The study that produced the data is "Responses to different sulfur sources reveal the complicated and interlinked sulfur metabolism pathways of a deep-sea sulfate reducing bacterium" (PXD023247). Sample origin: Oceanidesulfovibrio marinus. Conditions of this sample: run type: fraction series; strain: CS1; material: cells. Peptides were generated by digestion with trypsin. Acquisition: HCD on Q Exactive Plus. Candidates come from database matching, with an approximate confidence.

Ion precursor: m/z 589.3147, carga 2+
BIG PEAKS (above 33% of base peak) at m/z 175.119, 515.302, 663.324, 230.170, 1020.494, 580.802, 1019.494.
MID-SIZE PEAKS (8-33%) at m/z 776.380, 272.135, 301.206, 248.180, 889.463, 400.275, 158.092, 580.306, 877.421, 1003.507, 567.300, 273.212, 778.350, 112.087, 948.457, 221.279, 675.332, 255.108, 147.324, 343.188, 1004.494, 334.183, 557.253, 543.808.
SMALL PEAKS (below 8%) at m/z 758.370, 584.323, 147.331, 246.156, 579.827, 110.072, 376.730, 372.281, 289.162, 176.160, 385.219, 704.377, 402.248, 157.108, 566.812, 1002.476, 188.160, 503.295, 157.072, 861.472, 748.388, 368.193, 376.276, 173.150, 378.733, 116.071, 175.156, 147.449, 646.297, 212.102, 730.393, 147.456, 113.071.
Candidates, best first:
  (+229.16)-AVDC(+57.02)TLNR, 0.99
Molecular formula: C45[13C]4H85N14[15N]O16S
Monoisotopic mass: 1176.6124 Da
Mass error: +2.1 ppm
Explained intensity: 67%
Bond coverage: 7 of 7
Neutral mass: 1176.615 Da
Residues the ladder does not order: none
Fragment ions: {"y1": 175.119, "b3": 515.302, "y5": 663.324, "whole tag": 230.170, "precursor-17^2+": 580.802, "b5": 776.380, "y2-17": 272.135, "b1": 301.206, "b6": 889.463, "b2": 400.275, "y1-17": 158.092, "precursor-18^2+": 580.306, "y7": 877.421, "b7": 1003.507, "a1": 273.212, "y6": 778.350, "Imm-R-17": 112.087, "b4": 675.332, "b5-18": 758.370, "a2": 372.281, "y2": 289.162, "y3-17": 385.219, "y3": 402.248, "y1-18": 157.108, "y4": 503.295, "a6": 861.472, "a5": 748.388, "y5-17": 646.297}